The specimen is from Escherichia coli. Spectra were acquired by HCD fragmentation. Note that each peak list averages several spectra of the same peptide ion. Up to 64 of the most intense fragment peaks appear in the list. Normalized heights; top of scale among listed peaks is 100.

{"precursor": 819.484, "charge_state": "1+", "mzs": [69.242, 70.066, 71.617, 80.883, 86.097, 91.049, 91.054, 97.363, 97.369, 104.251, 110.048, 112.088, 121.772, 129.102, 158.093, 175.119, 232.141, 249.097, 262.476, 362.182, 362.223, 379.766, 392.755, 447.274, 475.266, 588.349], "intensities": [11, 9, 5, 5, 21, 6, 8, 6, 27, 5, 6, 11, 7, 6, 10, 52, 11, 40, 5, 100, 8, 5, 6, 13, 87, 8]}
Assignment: E[Glu->pyro-Glu]HILLGR (prob. 0.99)
Molecular formula: C37H62N12O9
Theoretical neutral mass: 818.4763 Da
Matched intensity: 72%
Backbone bonds with an ion: 5 of 6
What each peak is:
y1 175.12
y2 232.14
b2 249.10
b3 362.18
b4 475.27
b5 588.35
a4 447.27
immonium L/I 86.10
immonium R-NH3 112.09